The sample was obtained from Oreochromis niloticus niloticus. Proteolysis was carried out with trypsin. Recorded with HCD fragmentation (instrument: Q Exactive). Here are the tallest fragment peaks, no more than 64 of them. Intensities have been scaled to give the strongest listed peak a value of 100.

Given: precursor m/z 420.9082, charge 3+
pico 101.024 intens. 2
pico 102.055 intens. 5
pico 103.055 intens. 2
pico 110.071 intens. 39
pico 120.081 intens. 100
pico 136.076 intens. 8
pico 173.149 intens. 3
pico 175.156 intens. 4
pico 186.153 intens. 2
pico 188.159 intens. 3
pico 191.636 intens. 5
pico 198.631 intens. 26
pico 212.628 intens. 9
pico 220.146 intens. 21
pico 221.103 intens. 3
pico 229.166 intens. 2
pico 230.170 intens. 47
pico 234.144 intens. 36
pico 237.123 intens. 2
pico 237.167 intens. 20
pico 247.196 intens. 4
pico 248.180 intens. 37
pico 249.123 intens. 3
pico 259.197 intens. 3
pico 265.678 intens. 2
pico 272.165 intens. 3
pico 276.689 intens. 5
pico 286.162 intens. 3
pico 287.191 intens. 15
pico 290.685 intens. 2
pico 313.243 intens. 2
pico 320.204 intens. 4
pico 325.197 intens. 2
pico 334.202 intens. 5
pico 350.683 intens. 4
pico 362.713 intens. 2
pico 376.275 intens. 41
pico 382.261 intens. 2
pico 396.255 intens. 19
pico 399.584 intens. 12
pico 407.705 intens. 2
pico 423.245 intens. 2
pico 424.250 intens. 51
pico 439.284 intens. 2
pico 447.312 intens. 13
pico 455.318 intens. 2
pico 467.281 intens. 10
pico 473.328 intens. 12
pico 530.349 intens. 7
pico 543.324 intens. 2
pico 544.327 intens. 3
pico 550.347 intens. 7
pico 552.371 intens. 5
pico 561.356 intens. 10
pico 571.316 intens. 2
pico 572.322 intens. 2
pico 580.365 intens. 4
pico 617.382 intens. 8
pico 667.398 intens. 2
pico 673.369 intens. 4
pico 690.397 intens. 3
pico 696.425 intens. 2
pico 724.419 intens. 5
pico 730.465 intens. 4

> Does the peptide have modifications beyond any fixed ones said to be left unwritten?
Yes. What should be reported: a TMT 6/10/11-plex tag on the N-terminus and a TMT 6/10/11-plex tag on K7.

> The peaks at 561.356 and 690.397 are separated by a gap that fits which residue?
Taking the difference yields 129.041, in agreement with glutamate (E), residue mass 129.043.

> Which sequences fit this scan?
1. (+229.16)-GHFENAK(+229.16) - confident

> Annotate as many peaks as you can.
F immonium 120.081
b2+ 424.250
cleaved tag 230.170
y1+ 376.275
H immonium 110.071
a2+ 396.255
b1+ 287.191
y2+ 447.312
y3+ 561.356
b2++ 212.628
E immonium 102.055
b4++ 350.683
y4-NH3+ 673.369
y4+ 690.397
y3-NH3+ 544.327
b3++ 286.162
a1+ 259.197
a3+ 543.324
b3+ 571.316
b5++ 407.705

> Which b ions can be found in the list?
b1, b2, b3, b4 and b5.

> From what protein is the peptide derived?
Collagen type VI alpha 6 chain (COL6A6, I3JDE9), residues 503 to 509 (shared; other genes: 3).